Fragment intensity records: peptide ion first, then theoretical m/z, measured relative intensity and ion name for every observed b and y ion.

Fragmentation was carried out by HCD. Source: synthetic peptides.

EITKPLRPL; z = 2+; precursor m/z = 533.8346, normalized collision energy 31
229.155 ... 8 y2+ / 243.134 ... 9 b2+ / 298.200 ... 3 y5++ / 344.182 ... 2 b3+ / 362.247 ... 4 y6++ / 385.256 ... 1 y3+
412.771 ... 6 y7++ / 419.761 ... 2 b7++ / 468.287 ... 2 b8++ / 469.313 ... 3 y8++ / 498.340 ... 2 y4+ / 595.393 ... 100 y5+
723.488 ... 12 y6+ / 824.535 ... 35 y7+

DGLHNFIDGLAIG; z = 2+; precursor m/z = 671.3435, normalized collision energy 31
173.056 ... 1 b2+ / 189.123 ... 54 y2+ / 260.160 ... 7 y3+ / 286.140 ... 7 b3+ / 399.201 ... 3 b7++ / 423.199 ... 11 b4+
456.714 ... 4 b8++ / 485.225 ... 32 b9++ / 537.242 ... 12 b5+ / 541.767 ... 11 b10++ / 577.285 ... 4 b11++ / 684.310 ... 22 b6+
797.394 ... 25 b7+ / 912.421 ... 17 b8+ / 969.442 ... 98 b9+ / 1082.526 ... 57 b10+ / 1153.564 ... 100 b11+

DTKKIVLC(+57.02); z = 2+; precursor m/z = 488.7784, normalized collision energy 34
179.048 ... 100 y1+ / 217.082 ... 3 b2+ / 292.133 ... 21 y2+ / 345.177 ... 2 b3+ / 380.741 ... 3 y6++ / 391.201 ... 1 y3+
399.758 ... 2 b7++ / 431.265 ... 17 y7++ / 473.272 ... 5 b4+ / 586.356 ... 8 b5+ / 632.380 ... 5 y5+ / 685.424 ... 11 b6+
760.475 ... 4 y6+ / 798.508 ... 9 b7+